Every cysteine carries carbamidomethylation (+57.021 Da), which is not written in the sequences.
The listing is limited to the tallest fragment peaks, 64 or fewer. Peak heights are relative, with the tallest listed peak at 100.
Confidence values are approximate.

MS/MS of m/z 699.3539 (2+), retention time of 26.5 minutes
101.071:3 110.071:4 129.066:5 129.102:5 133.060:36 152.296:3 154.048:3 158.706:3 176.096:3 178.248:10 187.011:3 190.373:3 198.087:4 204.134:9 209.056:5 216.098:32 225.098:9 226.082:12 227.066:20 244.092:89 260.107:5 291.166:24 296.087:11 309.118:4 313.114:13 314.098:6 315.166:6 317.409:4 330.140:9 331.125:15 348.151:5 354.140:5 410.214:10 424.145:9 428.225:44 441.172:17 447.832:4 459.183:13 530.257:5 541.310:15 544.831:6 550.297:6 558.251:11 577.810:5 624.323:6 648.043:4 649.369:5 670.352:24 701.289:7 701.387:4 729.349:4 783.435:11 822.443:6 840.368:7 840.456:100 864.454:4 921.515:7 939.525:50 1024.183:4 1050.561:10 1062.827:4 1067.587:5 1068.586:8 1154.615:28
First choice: DQSQVGIEIHSGK (99%)
Modified residues: none; Calculated monoisotopic mass: 1396.6947 Da; Precursor error: -1.0 ppm; Bonds covered: 10 of 12; Neutral mass: 1396.693 Da
Peak identities:
- 101.071: Imm-Q
- 110.071: Imm-H
- 129.102: y1-H2O
- 204.134: y2
- 216.098: a2
- 225.098: int(HS)
- 226.082: b2-H2O
- 227.066: b2-NH3
- 244.092: b2
- 291.166: y3
- 313.114: b3-H2O
- 314.098: b3-NH3
- 315.166: int(SQV)
- 331.125: b3
- 410.214: y4-H2O
- 428.225: y4
- 441.172: b4-H2O
- 459.183: b4
- 530.257: a5
- 541.310: y5
- 558.251: b5
- 577.810: y11++
- 670.352: y6
- 783.435: y7
- 822.443: y8-H2O
- 840.368: b8-NH3
- 840.456: y8
- 921.515: y9-H2O
- 939.525: y9
- 1050.561: y10-NH3
- 1067.587: y10
- 1154.615: y11

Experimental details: Biological source: Prevotella intermedia ATCC 25611 = DSM 20706. Sample conditions: strain: ATCC 25611. Protease: trypsin. Spectrometer: Orbitrap Fusion Lumos.